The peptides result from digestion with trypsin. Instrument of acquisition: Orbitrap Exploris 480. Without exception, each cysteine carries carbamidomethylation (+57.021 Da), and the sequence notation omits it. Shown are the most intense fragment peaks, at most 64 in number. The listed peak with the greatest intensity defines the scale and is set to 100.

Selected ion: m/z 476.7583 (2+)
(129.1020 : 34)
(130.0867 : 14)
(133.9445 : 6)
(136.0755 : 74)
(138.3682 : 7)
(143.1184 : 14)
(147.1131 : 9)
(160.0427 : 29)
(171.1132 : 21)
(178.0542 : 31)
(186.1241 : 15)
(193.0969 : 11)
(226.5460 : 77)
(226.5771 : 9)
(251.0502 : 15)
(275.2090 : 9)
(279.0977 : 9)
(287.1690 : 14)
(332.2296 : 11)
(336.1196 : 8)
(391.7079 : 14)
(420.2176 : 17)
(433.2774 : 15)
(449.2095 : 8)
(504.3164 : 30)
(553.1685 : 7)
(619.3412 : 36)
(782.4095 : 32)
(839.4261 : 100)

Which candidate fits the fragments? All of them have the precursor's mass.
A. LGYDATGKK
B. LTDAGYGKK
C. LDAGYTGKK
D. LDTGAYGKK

A - LGYDATGKK.

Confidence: 0.99
Interpreted peaks: y(1) (147.1131) | y(2) (275.2090) | y(3) (332.2296) | y(4) (433.2774) | y(5) (504.3164) | y(6) (619.3412) | y(7) (782.4095) | y(7)^2+ (391.7079) | y(8) (839.4261) | y(8)^2+ (420.2176) | b(2) (171.1132) | b(4) (449.2095) | y(1)-H2O (129.1020) | y(1)-NH3 (130.0867) | a(2) (143.1184) | int GK (186.1241) | int YD (279.0977) | int GYD (336.1196) | immonium Y (136.0755)